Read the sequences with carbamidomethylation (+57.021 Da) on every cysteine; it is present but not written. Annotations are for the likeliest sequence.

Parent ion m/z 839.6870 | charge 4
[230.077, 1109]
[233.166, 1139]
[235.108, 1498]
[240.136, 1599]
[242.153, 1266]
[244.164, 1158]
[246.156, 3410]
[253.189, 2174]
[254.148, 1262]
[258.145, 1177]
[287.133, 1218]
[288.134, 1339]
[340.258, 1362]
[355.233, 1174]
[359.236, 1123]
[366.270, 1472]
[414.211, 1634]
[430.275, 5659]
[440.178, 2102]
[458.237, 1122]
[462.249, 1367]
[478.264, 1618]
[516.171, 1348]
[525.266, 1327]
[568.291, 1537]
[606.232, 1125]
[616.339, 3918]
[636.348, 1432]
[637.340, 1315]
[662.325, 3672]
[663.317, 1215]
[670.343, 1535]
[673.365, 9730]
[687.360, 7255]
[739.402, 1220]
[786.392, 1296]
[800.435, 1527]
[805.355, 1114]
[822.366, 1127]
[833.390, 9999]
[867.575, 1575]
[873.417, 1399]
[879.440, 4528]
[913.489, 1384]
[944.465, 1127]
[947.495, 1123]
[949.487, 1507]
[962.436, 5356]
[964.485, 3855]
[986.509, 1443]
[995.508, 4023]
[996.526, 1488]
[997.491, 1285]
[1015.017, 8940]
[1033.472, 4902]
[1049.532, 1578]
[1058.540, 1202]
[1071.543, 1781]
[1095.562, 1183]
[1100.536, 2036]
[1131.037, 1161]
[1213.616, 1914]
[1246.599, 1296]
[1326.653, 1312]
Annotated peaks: 246.16 y2, 355.23 internal-QLI, 359.24 y3, 414.21 b3, 430.28 y4, 458.24 internal-TGLW, 568.29 b5-H2O, 616.34 y6, 673.37 y7, 833.39 y8, 962.44 y9, 1033.47 y10, 1100.54 b9, 1213.62 b10, 1246.60 y12
Suggested sequence: VQWTAEEKQLITGLWGK(ac)VNVAECGGEALAR
Certainty: high
Alternative assignments: none
PTMs: acetylation on K17
Elemental formula: C148H235N41O46S
Calculated monoisotopic mass: 3354.7031 Da
Precursor error: +4.7 ppm
Precursor neutral mass: 3354.719 Da
Stretches of unproven order: V1-W3, T4-Q9, I11-V18, N19-V20, G25-E26, A29-R30

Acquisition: Organism: Taeniopygia guttata. The sample: run type: fraction series; extract: RIPA buffer protein extract, SDS-PAGE in-gel tryptic digest. The digesting enzyme was trypsin. Recorded with HCD fragmentation (instrument: Q Exactive).